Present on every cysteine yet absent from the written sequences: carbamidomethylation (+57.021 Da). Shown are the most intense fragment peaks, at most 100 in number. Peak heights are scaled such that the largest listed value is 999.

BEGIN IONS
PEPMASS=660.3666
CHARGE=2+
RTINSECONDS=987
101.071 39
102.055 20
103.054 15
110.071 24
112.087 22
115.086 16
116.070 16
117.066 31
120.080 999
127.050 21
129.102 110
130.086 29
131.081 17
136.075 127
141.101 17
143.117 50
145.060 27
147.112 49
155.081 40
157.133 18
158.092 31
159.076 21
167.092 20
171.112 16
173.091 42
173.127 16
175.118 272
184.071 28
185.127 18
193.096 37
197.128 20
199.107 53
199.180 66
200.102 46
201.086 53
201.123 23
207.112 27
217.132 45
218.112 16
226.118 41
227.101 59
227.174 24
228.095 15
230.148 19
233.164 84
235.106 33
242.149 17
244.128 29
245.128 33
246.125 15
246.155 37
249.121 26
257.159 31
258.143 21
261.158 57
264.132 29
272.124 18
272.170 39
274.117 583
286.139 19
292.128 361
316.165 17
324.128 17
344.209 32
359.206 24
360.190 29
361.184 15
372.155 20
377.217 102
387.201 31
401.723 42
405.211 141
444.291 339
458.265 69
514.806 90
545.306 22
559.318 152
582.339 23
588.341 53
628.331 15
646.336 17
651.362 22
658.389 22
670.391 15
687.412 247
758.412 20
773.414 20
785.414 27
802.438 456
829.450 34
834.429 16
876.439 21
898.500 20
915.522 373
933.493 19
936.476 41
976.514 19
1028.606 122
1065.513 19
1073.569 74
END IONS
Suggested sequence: GSFLIDKDGIVR (prob. 99%)
PTMs: none | Precursor error: -4.4 ppm | Intensity explained: 74% | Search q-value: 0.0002 | Precursor neutral mass: 1318.719 Da | Order not fixed by the main ion series: G1-S2, G9-V11
Annotation: 112.087 is immonium R-NH3, 117.066 is a2, 120.080 is immonium F, 127.050 is b2-H2O, 143.117 is int. GI-CO, 145.060 is b2, 158.092 is y1-NH3, 171.112 is int. GI, 175.118 is y1, 199.180 is int. LI-CO, 207.112 is int. SF-CO, 227.174 is int. LI, 233.164 is int. FL-CO, 235.106 is int. SF, 244.128 is int. DK, 257.159 is y2-NH3, 261.158 is int. FL, 264.132 is a3, 274.117 is b3-H2O, 286.139 is int. DGI, 292.128 is b3, 344.209 is y6++, 377.217 is a4, 387.201 is b4-H2O, 401.723 is y7++, 405.211 is b4, 444.291 is y4, 458.265 is y8++, 514.806 is y9++, 559.318 is y5, 588.341 is y10++, 651.362 is parent-H2O++, 670.391 is y6-NH3, 687.412 is y6, 785.414 is y7-NH3, 802.438 is y7, 876.439 is b8, 898.500 is y8-NH3, 915.522 is y8, 1028.606 is y9

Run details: The protease used was trypsin. Instrument: Q Exactive HF, HCD.